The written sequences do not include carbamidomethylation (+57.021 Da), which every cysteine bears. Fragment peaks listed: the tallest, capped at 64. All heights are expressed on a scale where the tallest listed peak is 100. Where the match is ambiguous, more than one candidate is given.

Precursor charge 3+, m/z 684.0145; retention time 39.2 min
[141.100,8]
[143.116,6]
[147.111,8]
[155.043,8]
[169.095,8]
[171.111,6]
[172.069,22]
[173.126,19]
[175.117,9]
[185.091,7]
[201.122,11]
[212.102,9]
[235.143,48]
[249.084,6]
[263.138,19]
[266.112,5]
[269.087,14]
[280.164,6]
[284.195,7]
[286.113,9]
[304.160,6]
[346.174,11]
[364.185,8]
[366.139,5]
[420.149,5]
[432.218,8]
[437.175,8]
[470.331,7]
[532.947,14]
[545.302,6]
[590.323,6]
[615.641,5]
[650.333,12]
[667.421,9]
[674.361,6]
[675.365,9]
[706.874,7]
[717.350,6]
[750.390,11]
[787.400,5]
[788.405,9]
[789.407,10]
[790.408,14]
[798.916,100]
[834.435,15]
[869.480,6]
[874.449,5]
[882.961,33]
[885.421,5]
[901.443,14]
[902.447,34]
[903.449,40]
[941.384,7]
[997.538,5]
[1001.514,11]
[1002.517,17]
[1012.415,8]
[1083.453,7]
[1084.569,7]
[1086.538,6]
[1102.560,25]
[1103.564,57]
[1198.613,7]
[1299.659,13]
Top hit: GNNPAPSITNSQSDRGPPLK
Chance of being right: 99%
Molecular formula: C85H140N28O31
Theoretical neutral mass: 2049.0239 Da
Matched intensity: 38%
Bonds covered: 13 of 19
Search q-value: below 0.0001
Measured neutral mass: 2049.022 Da
Order not shown by the fragments: G1-N2, S13-D14, R15-L19
Annotation:
798.916 → y15²⁺
882.961 → y17²⁺
172.069 → b2
834.435 → y16²⁺
790.408 → y15-NH3²⁺
269.087 → b3-NH3
1299.659 → y12
650.333 → y12²⁺
750.390 → y14²⁺
286.113 → b3
667.421 → y6
155.043 → b2-NH3
147.111 → y1
437.175 → b5-NH3
1084.569 → y10
1198.613 → y11
706.874 → y13²⁺
869.480 → y8
366.139 → b4-NH3
997.538 → y9
874.449 → y17-NH3²⁺

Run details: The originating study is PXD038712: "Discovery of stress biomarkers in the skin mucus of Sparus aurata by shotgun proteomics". Source species: Sparus aurata. Sample details: material: skin mucus; treatment: hypoxia. Proteins were proteolysed with trypsin. Tandem mass spectra were obtained on Q Exactive.